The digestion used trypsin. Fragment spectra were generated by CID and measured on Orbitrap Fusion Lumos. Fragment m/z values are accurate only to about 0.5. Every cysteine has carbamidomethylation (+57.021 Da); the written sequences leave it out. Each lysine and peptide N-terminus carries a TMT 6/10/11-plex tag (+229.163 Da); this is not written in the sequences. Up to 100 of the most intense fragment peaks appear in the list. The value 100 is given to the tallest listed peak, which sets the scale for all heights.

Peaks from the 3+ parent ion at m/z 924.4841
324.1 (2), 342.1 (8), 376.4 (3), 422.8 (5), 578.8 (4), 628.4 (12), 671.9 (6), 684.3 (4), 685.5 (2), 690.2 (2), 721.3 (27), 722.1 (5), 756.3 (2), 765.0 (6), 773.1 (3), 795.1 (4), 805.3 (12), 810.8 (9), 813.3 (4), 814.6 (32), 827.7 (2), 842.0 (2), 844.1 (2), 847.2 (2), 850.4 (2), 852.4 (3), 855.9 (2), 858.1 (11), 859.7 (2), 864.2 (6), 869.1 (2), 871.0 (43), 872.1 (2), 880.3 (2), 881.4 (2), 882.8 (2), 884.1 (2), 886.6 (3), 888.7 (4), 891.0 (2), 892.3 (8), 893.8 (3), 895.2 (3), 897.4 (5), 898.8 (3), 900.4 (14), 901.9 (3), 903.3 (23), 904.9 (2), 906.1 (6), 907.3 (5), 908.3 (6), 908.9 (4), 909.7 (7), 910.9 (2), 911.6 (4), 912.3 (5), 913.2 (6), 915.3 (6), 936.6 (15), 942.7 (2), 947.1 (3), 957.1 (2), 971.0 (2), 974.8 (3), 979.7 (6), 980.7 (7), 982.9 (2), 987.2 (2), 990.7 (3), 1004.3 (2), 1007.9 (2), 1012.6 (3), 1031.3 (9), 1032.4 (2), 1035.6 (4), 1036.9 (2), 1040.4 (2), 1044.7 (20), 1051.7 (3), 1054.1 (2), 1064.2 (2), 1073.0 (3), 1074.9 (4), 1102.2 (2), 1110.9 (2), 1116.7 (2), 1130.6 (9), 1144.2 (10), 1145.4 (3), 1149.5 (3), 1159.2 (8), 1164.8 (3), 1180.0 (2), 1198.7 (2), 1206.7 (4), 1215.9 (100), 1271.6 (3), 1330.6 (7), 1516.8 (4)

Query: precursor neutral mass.
It comes to 2770.430 Da, via (m/z − 1.00728) × 3.

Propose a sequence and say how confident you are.
LSGKPTNVSVSVIMSEGDGICY 99%

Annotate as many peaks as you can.
  324.1 y2-H2O
  342.1 y2
  422.8 b4 2+
  628.4 b8 2+
  684.3 y6
  721.3 b10 2+
  765.0 b11 2+
  813.3 y7
  814.6 b12 2+
  871.0 b13 2+
  900.4 y8
  936.6 b14 2+
  1031.3 y9
  1032.4 y9 iso1
  1044.7 b16 2+
  1130.6 b18 2+
  1159.2 b19 2+
  1215.9 b20 2+
  1330.6 y12
  1516.8 y14

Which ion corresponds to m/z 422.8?
That peak, m/z 422.8, is b4 2+: the first 4 residues (LSGK), charge 2+.